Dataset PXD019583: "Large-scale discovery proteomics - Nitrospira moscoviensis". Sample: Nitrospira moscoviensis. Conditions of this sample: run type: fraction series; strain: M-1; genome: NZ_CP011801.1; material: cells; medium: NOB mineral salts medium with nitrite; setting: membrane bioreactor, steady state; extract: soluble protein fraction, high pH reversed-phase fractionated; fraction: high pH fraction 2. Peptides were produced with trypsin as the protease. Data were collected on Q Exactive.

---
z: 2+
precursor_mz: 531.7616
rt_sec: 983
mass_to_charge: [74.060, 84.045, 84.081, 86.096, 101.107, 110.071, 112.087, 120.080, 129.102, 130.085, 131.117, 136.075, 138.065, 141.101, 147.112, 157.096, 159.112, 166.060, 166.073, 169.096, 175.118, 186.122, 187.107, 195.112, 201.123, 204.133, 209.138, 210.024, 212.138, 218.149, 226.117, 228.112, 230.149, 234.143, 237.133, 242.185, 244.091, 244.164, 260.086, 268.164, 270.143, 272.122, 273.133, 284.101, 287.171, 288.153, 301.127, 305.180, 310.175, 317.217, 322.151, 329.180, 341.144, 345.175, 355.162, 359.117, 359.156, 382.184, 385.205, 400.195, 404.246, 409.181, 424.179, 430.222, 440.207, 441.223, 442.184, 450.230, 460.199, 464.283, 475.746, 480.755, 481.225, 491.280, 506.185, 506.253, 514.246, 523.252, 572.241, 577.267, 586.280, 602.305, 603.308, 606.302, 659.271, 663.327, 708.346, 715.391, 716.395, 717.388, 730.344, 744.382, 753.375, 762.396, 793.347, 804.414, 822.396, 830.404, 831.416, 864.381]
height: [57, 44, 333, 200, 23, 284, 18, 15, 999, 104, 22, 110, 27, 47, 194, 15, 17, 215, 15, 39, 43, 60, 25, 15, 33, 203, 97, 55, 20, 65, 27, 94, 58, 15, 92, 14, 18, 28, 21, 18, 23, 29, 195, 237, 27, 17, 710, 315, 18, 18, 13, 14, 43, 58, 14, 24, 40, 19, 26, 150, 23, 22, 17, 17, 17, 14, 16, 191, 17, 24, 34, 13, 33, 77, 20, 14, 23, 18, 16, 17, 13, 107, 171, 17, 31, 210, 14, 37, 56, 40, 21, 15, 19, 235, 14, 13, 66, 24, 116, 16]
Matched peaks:
147.11,y1
204.13,y2
305.18,y3
404.25,y4
491.28,y5
606.30,y6
663.33,y7
762.40,y8
450.23,y9^2
301.13,b2
400.20,b3
572.24,b5
659.27,b6
129.10,y1-H2O
130.09,y1-NH3
186.12,y2-H2O
187.11,y2-NH3
287.17,y3-H2O
288.15,y3-NH3
744.38,y8-H2O
441.22,y9-H2O^2
382.18,b3-H2O
273.13,a2
523.25,precursor-NH3^2
157.10,internal VG
201.12,internal VT
209.14,internal HV-CO
237.13,internal HV
260.09,internal GDS
272.12,internal VGD
345.18,internal SVTG
359.16,internal VGDS
409.18,internal HVGD
74.06,imm T
84.08,imm K-NH3
101.11,imm K
110.07,imm H
136.08,imm Y
Best match: YHVGDSVTGK, probability 0.99
Precursor error: -5.2 ppm | Source protein: Small ribosomal subunit protein bS1 (rpsA, A0A0K2G782) | Position in protein: 457-466 | Residues the ladder does not order: none
Likely interfering peptide: LKNEDFVAK/2 at m/z 532.29, with y2 218.15, b2 242.19, y3 317.22, y4 464.28, y6 708.35, y7 822.40